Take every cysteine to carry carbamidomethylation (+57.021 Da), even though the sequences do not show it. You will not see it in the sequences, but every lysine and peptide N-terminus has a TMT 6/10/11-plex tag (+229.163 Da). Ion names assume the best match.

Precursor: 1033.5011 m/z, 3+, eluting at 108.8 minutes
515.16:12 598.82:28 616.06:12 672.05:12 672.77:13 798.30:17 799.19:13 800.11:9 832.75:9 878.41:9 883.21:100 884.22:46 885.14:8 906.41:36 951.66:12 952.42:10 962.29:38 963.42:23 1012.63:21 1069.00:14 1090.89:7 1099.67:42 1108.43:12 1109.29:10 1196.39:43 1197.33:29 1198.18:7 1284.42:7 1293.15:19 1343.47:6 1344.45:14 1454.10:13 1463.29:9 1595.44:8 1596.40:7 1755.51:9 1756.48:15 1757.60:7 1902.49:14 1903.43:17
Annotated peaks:
ion	m/z
y5	515.16
y6	616.06
y9	883.21
y12	1196.39
y12^2+	598.82
y13	1343.47
y13^2+	672.77
y20^2+	1069.00
b7	962.29
b13	1595.44
b13^2+	798.30
b14	1755.51
b14^2+	878.41
b15	1902.49
b15^2+	951.66
b18^2+	1108.43
b18-H2O^2+ or y11	1099.67
b26-H2O^2+ or b26-NH3^2+	1454.10
y9 iso1	884.22
b7 iso1	963.42
y12 iso1	1197.33
b13 iso1	1596.40
b15 iso1	1903.43
Candidates: {"INPSGTYPSFCAACFPSEPGLTGPSVR": "good"}
Mods: only the fixed ones; Chemical formula: C134[13C]4H209N34[15N]O42S2; Calculated mass: 3097.4840 Da; Bond coverage: 7 of 26; Observed mass: 3097.481 Da; Order taken from the database: I1-Y7, P8-A13, P16-E18, P19-L21, G23-R27

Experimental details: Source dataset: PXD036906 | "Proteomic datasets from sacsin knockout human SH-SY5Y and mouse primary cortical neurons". Organism(s): Mus musculus. The digestion used trypsin. These are CID spectra. Fragments were measured at unit resolution, so match them within 0.5 m/z.